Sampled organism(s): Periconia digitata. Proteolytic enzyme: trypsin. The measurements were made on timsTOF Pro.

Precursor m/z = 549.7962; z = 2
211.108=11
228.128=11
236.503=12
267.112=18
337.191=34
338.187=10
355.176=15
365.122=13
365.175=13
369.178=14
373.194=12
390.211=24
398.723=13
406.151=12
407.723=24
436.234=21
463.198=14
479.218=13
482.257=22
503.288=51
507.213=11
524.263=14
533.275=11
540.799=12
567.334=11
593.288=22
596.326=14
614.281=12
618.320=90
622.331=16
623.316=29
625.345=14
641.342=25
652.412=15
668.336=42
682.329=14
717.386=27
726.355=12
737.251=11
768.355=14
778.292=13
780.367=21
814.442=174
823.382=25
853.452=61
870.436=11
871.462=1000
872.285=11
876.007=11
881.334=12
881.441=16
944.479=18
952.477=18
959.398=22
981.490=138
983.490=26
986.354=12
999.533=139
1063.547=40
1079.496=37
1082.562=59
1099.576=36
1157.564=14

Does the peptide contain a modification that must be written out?
No modifications to list.

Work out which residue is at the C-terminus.
K, that is, lysine.

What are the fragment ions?
390.211 -> y3 +WGK, 503.288 -> y4 +I, 618.320 -> y5 +D, 717.386 -> y6 +V, 814.442 -> y7 +P, 407.723 -> y7^2, 871.462 -> y8 +G, 436.234 -> y8^2, 952.477 -> b9, 398.723 -> y7-H2O^2, 853.452 -> y8-H2O, 211.108 -> b2-NH3, 365.175 -> b4-NH3, 540.799 -> p-H2O^2, 668.336 -> internal-PVDIWG

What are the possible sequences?
VQGPVDIWGK
Match confidence: 99%